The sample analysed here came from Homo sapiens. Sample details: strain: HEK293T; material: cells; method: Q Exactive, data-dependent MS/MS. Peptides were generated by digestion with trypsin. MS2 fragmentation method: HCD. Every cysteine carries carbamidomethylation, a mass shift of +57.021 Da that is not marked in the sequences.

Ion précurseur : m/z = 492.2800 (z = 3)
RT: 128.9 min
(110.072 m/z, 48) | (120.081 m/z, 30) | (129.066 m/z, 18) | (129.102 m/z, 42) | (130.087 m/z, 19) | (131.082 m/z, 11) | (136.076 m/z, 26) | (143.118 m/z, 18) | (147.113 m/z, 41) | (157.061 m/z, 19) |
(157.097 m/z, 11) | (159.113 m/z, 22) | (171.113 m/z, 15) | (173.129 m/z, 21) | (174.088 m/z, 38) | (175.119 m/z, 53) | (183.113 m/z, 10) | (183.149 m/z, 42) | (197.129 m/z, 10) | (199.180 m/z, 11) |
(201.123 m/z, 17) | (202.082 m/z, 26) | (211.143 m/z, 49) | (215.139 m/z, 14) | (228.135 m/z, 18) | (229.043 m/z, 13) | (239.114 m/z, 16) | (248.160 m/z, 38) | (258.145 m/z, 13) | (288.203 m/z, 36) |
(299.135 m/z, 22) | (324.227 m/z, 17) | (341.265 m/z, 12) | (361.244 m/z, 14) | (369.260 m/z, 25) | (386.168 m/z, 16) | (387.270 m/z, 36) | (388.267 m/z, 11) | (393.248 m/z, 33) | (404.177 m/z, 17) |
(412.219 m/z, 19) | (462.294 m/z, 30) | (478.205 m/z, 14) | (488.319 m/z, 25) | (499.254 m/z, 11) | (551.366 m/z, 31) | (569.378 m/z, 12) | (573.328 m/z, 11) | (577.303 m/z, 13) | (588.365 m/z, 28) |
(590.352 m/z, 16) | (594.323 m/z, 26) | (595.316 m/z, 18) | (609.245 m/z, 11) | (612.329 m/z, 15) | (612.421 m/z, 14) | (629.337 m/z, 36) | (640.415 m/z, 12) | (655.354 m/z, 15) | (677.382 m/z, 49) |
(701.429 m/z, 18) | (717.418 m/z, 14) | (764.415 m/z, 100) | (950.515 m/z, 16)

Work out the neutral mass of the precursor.
The calculation (m/z − 1.00728) × 3 returns 1473.818 Da.

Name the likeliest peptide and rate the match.
NSPLLSVSSQTITK (confidence 0.90)

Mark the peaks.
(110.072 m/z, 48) n/a | (120.081 m/z, 30) n/a | (129.066 m/z, 18) n/a | (129.102 m/z, 42) y1-H2O | (130.087 m/z, 19) y1-NH3 | (131.082 m/z, 11) n/a | (136.076 m/z, 26) n/a | (143.118 m/z, 18) n/a | (147.113 m/z, 41) y1 | (157.061 m/z, 19) n/a |
(157.097 m/z, 11) n/a | (159.113 m/z, 22) n/a | (171.113 m/z, 15) n/a | (173.129 m/z, 21) n/a | (174.088 m/z, 38) a2 | (175.119 m/z, 53) n/a | (183.113 m/z, 10) n/a | (183.149 m/z, 42) n/a | (197.129 m/z, 10) n/a | (199.180 m/z, 11) n/a |
(201.123 m/z, 17) n/a | (202.082 m/z, 26) b2 | (211.143 m/z, 49) n/a | (215.139 m/z, 14) n/a | (228.135 m/z, 18) n/a | (229.043 m/z, 13) n/a | (239.114 m/z, 16) n/a | (248.160 m/z, 38) y2 | (258.145 m/z, 13) n/a | (288.203 m/z, 36) n/a |
(299.135 m/z, 22) b3 | (324.227 m/z, 17) int(PLL) | (341.265 m/z, 12) n/a | (361.244 m/z, 14) y3 | (369.260 m/z, 25) n/a | (386.168 m/z, 16) n/a | (387.270 m/z, 36) n/a | (388.267 m/z, 11) n/a | (393.248 m/z, 33) n/a | (404.177 m/z, 17) int(SSQT) |
(412.219 m/z, 19) b4 | (462.294 m/z, 30) y4 | (478.205 m/z, 14) n/a | (488.319 m/z, 25) n/a | (499.254 m/z, 11) n/a | (551.366 m/z, 31) n/a | (569.378 m/z, 12) n/a | (573.328 m/z, 11) y5-NH3 | (577.303 m/z, 13) n/a | (588.365 m/z, 28) n/a |
(590.352 m/z, 16) y5 | (594.323 m/z, 26) b6-H2O | (595.316 m/z, 18) n/a | (609.245 m/z, 11) n/a | (612.329 m/z, 15) b6 | (612.421 m/z, 14) n/a | (629.337 m/z, 36) n/a | (640.415 m/z, 12) n/a | (655.354 m/z, 15) n/a | (677.382 m/z, 49) y6 |
(701.429 m/z, 18) n/a | (717.418 m/z, 14) n/a | (764.415 m/z, 100) y7 | (950.515 m/z, 16) y9

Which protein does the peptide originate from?
RING finger protein 214 (RNF214, Q8ND24), residues 46 to 59.

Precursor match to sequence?
Calculated m/z 492.2752 implies an error of +9.7 ppm.

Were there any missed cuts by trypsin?
Zero missed sites.